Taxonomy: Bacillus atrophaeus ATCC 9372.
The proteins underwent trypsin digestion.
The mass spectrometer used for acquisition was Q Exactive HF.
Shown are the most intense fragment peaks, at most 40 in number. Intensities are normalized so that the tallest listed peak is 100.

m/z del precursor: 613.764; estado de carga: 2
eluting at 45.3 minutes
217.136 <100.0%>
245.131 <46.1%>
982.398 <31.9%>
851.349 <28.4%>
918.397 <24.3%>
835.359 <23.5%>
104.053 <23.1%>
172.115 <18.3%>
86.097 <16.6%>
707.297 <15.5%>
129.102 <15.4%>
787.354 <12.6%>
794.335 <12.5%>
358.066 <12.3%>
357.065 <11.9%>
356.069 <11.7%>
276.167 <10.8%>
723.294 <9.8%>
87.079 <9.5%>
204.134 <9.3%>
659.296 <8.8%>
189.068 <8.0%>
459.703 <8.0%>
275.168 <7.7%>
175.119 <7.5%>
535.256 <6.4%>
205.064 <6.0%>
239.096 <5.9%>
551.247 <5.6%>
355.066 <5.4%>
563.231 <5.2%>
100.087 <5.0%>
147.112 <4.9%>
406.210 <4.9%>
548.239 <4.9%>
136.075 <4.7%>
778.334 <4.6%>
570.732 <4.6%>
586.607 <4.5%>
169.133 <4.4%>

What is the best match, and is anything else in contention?
MLM(+15.99)GAGDEMAGK 0.90; MLMGAGDEM(+15.99)AGK 0.10

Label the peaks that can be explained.
- 86.097: Imm-L/I
- 104.053: Imm-M
- 129.102: y1-H2O
- 147.112: y1
- 204.134: y2
- 205.064: internal M(+15.99)G
- 217.136: a2
- 245.131: b2
- 275.168: y3
- 406.210: y4
- 535.256: y5
- 548.239: y11^2
- 707.297: y7
- 778.334: y8
- 835.359: y9
- 918.397: y10-CH4SO
- 982.398: y10